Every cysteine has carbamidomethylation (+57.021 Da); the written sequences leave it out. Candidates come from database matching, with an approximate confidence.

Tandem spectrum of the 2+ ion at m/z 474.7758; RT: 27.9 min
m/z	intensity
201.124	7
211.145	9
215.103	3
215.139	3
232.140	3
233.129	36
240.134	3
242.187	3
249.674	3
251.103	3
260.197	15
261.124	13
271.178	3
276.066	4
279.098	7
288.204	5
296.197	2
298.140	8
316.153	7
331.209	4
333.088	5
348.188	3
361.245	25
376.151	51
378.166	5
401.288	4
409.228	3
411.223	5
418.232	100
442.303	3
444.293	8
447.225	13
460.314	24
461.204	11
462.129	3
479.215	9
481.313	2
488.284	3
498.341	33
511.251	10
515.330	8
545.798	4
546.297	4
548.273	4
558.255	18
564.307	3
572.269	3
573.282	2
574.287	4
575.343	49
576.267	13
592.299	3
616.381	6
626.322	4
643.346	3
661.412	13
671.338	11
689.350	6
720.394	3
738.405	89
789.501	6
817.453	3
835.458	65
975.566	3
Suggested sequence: IPYDVTLK
Est. probability: 99%
Other contenders: -
Modifications: none | Formula: C45H73N9O13 | Intensity explained: 73% | Bond coverage: 6 of 7 | Observed mass: 947.537 Da | Residues the ladder does not order: L7-K8
Fragment annotation: VT internal at 201.124 | b2 at 211.145 | DV internal at 215.103 | TL internal at 215.139 | PY-28 internal at 233.129 | y2-18 at 242.187 | YD-28 internal at 251.103 | y2 at 260.197 | PY internal at 261.124 | YD internal at 279.098 | DVT-18 internal at 298.140 | DVT internal at 316.153 | y3 at 361.245 | PYD internal at 376.151 | YDV internal at 378.166 | y7-18(2+) at 409.228 | y7(2+) at 418.232 | y4-18 at 442.303 | y4 at 460.314 | YDVT internal at 479.215 | y5 at 575.343 | PYDVT internal at 576.267 | b6-18 at 671.338 | b6 at 689.350 | y6-18 at 720.394 | y6 at 738.405 | y7-18 at 817.453 | y7 at 835.458

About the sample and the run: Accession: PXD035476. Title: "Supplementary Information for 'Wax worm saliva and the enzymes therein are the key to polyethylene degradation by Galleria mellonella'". The sample was sourced from Galleria mellonella. Sample details: material: saliva; time: larva; medium: beeswax. The protease used was trypsin. MS used: Q Exactive HF.